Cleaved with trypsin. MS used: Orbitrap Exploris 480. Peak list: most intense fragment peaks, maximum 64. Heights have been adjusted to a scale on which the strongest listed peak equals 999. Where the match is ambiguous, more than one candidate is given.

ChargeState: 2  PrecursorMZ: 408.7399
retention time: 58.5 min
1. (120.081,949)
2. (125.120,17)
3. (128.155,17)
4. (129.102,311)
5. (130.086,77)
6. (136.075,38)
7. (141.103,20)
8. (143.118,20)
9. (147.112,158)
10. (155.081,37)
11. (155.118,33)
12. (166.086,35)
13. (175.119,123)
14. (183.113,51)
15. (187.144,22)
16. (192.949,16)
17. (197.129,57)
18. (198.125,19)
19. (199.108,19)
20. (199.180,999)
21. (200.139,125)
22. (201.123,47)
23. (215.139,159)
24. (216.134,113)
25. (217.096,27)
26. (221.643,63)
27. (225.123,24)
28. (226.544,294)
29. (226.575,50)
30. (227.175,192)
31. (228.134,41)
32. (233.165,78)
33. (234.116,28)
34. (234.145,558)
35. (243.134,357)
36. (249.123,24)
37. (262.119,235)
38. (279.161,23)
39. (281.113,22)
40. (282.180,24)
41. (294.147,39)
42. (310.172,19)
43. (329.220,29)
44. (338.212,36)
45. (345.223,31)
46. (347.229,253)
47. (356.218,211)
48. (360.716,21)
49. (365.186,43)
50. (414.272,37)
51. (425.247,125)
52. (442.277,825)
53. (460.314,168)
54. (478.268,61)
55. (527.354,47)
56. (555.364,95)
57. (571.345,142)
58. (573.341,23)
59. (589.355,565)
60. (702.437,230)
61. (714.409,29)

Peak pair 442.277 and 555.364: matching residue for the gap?
gap=113.087; residue=leucine or isoleucine (L/I); residue mass=113.084

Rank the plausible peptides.
GGFIPGIR - 98%

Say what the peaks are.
{"imm(F)": 120.081, "y1": 175.119, "y4^2": 221.643, "b3": 262.119, "y3": 345.223, "y4-NH3": 425.247, "y4": 442.277, "y5": 555.364, "y6": 702.437}

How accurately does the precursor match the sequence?
The computed m/z is 408.7400; the error is therefore -0.2 ppm.

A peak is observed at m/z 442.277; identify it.
Peak at m/z 442.277, assigned y4: the last 4 residues (PGIR), charge 1+.

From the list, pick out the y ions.
y1, y3, y4, y5 and y6.

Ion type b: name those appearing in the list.
b3.